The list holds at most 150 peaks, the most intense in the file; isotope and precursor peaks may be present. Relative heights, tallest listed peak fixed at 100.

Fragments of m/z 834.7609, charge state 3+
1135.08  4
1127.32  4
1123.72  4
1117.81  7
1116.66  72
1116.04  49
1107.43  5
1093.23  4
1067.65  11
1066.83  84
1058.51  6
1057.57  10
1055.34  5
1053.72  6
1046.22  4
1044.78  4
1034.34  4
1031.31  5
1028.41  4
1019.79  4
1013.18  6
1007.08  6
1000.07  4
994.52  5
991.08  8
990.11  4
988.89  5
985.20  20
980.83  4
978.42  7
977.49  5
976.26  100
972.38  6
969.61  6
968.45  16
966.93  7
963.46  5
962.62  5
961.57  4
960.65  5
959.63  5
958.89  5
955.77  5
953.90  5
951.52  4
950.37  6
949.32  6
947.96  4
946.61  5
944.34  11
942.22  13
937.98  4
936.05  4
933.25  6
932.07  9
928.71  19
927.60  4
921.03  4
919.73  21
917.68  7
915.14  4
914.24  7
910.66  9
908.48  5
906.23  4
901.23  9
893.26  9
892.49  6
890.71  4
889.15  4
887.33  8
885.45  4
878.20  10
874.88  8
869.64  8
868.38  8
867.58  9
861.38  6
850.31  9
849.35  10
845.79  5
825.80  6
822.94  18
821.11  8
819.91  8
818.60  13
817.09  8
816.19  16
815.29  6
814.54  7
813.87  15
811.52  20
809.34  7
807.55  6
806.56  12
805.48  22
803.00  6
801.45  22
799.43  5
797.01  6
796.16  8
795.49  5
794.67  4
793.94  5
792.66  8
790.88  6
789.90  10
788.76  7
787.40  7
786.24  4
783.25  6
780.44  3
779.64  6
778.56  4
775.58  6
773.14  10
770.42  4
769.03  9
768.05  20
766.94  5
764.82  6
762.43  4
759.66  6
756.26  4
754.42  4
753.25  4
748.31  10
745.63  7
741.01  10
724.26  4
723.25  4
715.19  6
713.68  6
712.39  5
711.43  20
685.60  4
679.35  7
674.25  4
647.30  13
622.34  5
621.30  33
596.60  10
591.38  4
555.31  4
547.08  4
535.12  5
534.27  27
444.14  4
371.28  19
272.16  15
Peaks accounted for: 272.16 is y2, 371.28 is y3, 534.27 is y4, 647.30 is y5, 748.31 is y6, 805.48 is y7, 968.45 is y8, 893.26 is y15++, 621.30 is b3, 978.42 is b6, 711.43 is b10++, 768.05 is b11++, 849.35 is b12++, 878.20 is b13++, 928.71 is b14++, 985.20 is b15++, 1066.83 is b16++, 1116.04 is b17++, 976.26 is b15-H2O++, 1057.57 is b16-H2O++, 535.12 is y4 isotope, 622.34 is b3 isotope, 806.56 is y7 isotope, 969.61 is y8 isotope
Leading candidate: [+229.1629]-DLYPLM[+15.9949]NVDDLYGTLYVPR, probability 0.90
Calculated monoisotopic mass: 2501.2715 Da | Order not shown by the fragments: D1-Y3, L5-M6, N7-D10, P18-R19

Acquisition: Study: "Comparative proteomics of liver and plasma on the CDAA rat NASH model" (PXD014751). The biological source of the sample is Rattus norvegicus. The sample: strain: Han Wistar (RjHan:WI); time: 12 weeks on diet; diet: CDAA and CSAA animals mixed in one TMT plex. Digested with trypsin. Instrument = Orbitrap Fusion Lumos; fragmentation = CID. Expect fragment mass errors of up to 0.5 m/z.